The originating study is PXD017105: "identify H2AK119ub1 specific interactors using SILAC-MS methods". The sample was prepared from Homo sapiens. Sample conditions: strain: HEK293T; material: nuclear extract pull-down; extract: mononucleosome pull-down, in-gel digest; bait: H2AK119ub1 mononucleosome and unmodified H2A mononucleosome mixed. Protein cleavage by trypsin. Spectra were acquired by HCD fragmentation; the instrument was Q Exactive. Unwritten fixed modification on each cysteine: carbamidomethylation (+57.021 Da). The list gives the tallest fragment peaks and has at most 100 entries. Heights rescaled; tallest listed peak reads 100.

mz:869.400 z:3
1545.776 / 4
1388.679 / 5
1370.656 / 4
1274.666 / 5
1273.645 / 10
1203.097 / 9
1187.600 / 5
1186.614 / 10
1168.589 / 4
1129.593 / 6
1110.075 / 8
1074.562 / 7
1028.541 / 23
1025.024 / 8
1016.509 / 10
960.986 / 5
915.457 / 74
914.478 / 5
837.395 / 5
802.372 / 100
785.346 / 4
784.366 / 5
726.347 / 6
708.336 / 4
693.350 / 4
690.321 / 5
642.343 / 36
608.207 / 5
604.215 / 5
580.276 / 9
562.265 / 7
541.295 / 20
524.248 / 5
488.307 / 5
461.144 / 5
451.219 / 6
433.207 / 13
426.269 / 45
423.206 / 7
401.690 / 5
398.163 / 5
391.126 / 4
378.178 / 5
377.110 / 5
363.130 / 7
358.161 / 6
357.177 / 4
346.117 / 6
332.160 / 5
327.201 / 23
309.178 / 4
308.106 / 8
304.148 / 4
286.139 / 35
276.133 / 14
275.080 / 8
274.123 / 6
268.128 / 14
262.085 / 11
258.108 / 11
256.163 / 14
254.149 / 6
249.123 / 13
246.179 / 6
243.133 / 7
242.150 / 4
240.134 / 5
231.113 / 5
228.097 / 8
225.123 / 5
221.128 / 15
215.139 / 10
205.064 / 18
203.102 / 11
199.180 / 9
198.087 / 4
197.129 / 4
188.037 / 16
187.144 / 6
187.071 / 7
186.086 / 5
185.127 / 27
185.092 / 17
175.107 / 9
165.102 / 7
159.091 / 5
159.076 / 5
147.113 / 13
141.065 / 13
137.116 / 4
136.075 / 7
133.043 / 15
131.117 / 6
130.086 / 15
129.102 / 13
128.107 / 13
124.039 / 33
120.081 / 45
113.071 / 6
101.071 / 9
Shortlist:
1. TTTFFQFCNADSGTLLCTDVAAR[Label:13C(6)15N(4)] | 99%
Calculated monoisotopic mass: 2605.1816 Da; Bond coverage: 17 of 22; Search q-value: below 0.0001; From protein: ATP-dependent RNA helicase DDX18 (DDX18, Q9NVP1); Organism: Homo sapiens; Observed mass: 2605.178 Da
Fragment matches: imm(Q) (101.071) | imm(F) (120.081) | imm(C(cam)) (133.043) | int(GT-H2O) (141.065) | int(GT) (159.076) | a2 (175.107) | b2-H2O (185.092) | y1 (185.127) | int(NA) (186.086) | int(AD) (187.071) | int(TL-CO) (187.144) | int(TL-H2O) (197.129) | b2 (203.102) | int(TL) (215.139) | int(TF-CO) (221.128) | int(TF-H2O) (231.113) | int(VAA) (242.150) | int(TF) (249.123) | y2 (256.163) | int(CT) (262.085) | int(LC) (274.123) | int(CN) (275.080) | int(FQ) (276.133) | b3-H2O (286.139) | b3 (304.148) | int(FC) (308.106) | y3 (327.201) | int(CNA) (346.117) | int(DVAA) (357.177) | int(CTD) (377.110) | y7²⁺ (401.690) | y4 (426.269) | b4-H2O (433.207) | b4 (451.219) | int(CNAD) (461.144) | int(TFFQ) (524.248) | y5 (541.295) | b5-H2O (580.276) | y6 (642.343) | b6-H2O (708.336) | b6 (726.347) | y7-H2O (784.366) | y7-NH3 (785.346) | y7 (802.372) | y8 (915.457) | y9 (1028.541) | y10 (1129.593) | y11-H2O (1168.589) | y11 (1186.614) | y12 (1273.645) | y13-H2O (1370.656) | y13 (1388.679)